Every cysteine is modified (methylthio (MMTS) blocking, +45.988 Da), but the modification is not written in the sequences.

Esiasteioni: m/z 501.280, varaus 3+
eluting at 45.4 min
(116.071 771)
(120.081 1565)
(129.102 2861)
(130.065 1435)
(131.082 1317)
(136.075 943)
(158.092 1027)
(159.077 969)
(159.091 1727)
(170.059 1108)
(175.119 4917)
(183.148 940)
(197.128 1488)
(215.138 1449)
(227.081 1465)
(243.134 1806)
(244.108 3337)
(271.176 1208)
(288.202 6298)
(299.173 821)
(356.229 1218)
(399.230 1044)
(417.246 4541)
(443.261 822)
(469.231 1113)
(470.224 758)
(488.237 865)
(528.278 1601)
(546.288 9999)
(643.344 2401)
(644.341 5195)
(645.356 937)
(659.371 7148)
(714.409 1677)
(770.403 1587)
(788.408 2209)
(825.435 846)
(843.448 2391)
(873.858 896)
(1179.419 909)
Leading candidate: KVQSLSAELEELR (prob. 0.99)
Modifications: none | Backbone bonds with an ion: 8 of 12 | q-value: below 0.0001 | Neutral mass: 1500.818 Da | Residues the ladder does not order: K1-Q3, L5-A7
Identified fragments:
- internal SA-CO, 131.082
- y_1-NH3+, 158.092
- internal SA, 159.077
- y_1+, 175.119
- internal EL-CO, 215.138
- internal EL, 243.134
- y_2-NH3+, 271.176
- y_2+, 288.202
- b_3+, 356.229
- y_3-H2O+, 399.230
- y_3+, 417.246
- b_4+, 443.261
- y_4-H2O+, 528.278
- y_4+, 546.288
- y_5+, 659.371
- b_7+, 714.409
- y_6-H2O+, 770.403
- y_6+, 788.408
- b_8+, 843.448

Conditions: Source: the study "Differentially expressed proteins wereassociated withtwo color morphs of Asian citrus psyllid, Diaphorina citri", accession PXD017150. The material is from Diaphorina citri. Protease for the digest: trypsin. These spectra were measured on Q Exactive.